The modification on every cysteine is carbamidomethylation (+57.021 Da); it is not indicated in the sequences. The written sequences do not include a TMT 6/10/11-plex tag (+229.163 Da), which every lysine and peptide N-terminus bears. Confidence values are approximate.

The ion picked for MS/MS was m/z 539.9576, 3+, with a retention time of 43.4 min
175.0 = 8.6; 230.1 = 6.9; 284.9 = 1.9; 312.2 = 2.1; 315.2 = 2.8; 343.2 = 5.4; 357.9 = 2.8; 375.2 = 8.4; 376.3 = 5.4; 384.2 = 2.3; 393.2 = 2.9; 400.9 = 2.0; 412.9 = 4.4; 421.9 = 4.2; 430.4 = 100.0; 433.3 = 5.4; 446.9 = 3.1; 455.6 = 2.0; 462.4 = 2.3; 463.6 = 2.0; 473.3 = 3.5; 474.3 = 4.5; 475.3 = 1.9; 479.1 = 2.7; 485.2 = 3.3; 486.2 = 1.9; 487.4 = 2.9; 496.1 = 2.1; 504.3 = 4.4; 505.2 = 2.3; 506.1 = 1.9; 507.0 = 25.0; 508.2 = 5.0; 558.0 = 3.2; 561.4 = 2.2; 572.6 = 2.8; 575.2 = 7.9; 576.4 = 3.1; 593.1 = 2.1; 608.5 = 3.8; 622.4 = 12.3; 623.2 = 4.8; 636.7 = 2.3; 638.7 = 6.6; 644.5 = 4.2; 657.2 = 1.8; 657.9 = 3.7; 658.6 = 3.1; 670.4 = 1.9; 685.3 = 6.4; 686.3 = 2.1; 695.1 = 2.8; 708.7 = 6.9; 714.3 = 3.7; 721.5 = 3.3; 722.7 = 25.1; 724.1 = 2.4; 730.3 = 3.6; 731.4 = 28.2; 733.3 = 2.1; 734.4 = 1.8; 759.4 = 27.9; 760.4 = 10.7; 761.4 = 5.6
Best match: LMGLDGARAEAER (99%)
Elemental formula: C64[13C]4H117N20[15N]O22S
Monoisotopic mass: 1616.8507 Da
Precursor error: +0.1 ppm
Matched intensity: 59%
Bonds covered: 9 of 12
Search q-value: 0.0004
From protein: glyceraldehyde-3-phosphate dehydrogenase (phosphorylating) (PECAL_3P12750, A0A8J2WJN6)
Measured neutral mass: 1616.851 Da
Order taken from the database: G3-L4, G6-R8
Explained peaks:
* 175.0 = y1
* 343.2 = b1
* 375.2 = y3
* 430.4 = y8²⁺
* 474.3 = b2
* 475.3 = b2 iso1
* 504.3 = y4
* 575.2 = y5
* 576.4 = y5 iso1
* 622.4 = b10²⁺
* 644.5 = b4
* 657.9 = b11²⁺
* 722.7 = b12²⁺
* 731.4 = y6 or a5
* 759.4 = b5
* 760.4 = b5 iso1

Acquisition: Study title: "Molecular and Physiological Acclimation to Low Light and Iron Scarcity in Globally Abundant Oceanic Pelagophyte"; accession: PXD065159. This sample is of Pelagomonas calceolata origin. Sample details: strain: CCMP1756; material: cells; medium: Aquil synthetic seawater; mixed conditions: iron replete, deplete and resupply at high and low light, day and night, plus pooled reference; fraction: 9. The proteins were cleaved with trypsin. Instrument: LTQ Orbitrap Velos (fragmentation by CID). Fragment m/z values are accurate only to about 0.5.